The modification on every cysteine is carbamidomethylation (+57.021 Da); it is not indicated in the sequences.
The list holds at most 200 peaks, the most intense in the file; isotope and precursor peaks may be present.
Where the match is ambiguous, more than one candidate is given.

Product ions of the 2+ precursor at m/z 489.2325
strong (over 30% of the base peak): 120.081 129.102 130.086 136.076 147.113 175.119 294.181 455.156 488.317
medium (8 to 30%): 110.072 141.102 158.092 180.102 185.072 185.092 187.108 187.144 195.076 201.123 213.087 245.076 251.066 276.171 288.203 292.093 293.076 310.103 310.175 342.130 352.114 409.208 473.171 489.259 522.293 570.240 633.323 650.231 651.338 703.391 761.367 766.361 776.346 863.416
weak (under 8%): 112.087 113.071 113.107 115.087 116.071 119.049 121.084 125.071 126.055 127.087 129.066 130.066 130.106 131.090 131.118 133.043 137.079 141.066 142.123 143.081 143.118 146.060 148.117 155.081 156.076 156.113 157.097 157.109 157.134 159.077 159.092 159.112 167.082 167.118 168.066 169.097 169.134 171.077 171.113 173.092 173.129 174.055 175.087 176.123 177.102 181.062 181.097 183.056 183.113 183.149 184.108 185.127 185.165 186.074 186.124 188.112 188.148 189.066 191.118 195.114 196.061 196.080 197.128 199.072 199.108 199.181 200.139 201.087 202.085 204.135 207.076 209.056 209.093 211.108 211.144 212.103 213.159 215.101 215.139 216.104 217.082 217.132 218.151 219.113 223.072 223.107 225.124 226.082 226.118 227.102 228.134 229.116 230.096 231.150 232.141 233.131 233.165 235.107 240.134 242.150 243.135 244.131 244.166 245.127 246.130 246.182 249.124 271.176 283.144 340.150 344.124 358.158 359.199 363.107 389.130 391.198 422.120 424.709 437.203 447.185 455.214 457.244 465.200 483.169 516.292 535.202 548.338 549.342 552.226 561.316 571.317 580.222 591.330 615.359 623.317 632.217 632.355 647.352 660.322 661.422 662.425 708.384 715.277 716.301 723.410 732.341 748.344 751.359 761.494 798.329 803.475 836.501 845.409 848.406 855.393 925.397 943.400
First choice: NPDELDFK
Confidence: almost certain
Not ruled out: none
Modifications: none
Monoisotopic mass: 976.4502 Da
Mass error: +0.3 ppm
Precursor neutral mass: 976.450 Da
Residues the ladder does not order: none
Ion assignments:
immonium F: 120.081
immonium F iso1: 121.084
y1-H2O: 129.102
y1-NH3: 130.086
y1-H2O iso1: 130.106
y1-NH3 iso1: 131.090
y1: 147.113
y1 iso1: 148.117
a2: 184.108
b2-NH3: 195.076
b2-NH3 iso1: 196.080
b2: 212.103
y2-H2O: 276.171
y2: 294.181
b3-NH3: 310.103
int(DEL-H2O): 340.150
int(PDE): 342.130
int(DEL): 358.158
y3-H2O: 391.198
y3: 409.208
int(PDEL): 455.214
y4: 522.293
b5-NH3: 552.226
int(PDELD): 570.240
y5-H2O: 633.323
y5: 651.338
y6-H2O: 748.344
y6: 766.361
y7-H2O: 845.409
y7: 863.416

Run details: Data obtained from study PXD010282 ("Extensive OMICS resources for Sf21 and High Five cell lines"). The study's record names Spodoptera frugiperda and Trichoplusia ni. Conditions of this sample: strain: Sf21; material: cells; extract: tryptic peptides, high pH reversed-phase prefractionated; method: MaxQuant Andromeda peak list, HCD FTMS. The proteins had been digested by trypsin. Processing: isotope clusters collapsed and converted to charge 1; other peaks left as measured.